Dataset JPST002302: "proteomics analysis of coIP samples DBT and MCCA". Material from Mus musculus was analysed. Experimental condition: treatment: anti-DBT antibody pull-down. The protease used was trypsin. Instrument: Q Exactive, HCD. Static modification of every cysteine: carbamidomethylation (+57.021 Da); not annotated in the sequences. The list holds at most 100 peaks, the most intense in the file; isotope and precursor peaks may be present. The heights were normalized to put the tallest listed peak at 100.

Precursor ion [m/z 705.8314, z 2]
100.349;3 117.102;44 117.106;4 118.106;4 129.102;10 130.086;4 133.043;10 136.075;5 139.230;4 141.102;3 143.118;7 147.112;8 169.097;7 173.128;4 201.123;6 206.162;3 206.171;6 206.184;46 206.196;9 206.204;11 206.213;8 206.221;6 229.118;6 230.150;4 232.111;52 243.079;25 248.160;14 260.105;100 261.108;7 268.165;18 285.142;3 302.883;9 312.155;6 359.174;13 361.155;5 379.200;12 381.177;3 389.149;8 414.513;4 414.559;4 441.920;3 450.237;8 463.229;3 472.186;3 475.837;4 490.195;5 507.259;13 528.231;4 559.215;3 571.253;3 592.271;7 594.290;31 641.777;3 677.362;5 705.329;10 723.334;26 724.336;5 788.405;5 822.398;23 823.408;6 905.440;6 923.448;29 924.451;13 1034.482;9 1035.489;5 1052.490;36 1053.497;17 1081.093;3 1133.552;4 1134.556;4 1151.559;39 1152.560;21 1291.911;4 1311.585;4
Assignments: 129.102: y1-H2O, 130.086: y1-NH3, 133.043: C(cam) immonium, 147.112: y1, 173.128: TV-CO internal, 201.123: TV internal, 229.118: VQ[Deamidated] internal, 230.150: y2-H2O, 232.111: a2, 248.160: y2, 260.105: b2, 261.108: b2 iso1, 359.174: b3, 361.155: GAMT internal, 379.200: y3, 389.149: CVQ[Deamidated] internal, 450.237: y4, 490.195: CVQ[Deamidated]T internal, 507.259: y5, 571.253: b5-H2O, 594.290: y6, 723.334: y7, 724.336: y7 iso1, 822.398: y8, 823.408: y8 iso1, 905.440: y9-H2O, 923.448: y9, 924.451: y9 iso1, 1034.482: y10-H2O, 1035.489: y10-H2O iso1, 1052.490: y10, 1053.497: y10 iso1, 1133.552: y11-H2O, 1134.556: y11-H2O iso1, 1151.559: y11, 1152.560: y11 iso1, 1311.585: y12
Peptide: VCVQ[Deamidated]TVESGAMTK - 99%
Chemical formula: C57H99N15O22S2; Calculated monoisotopic mass: 1409.6531 Da; Error: -3.4 ppm; Matched intensity: 66%; Species: Mus musculus; Order taken from the database: none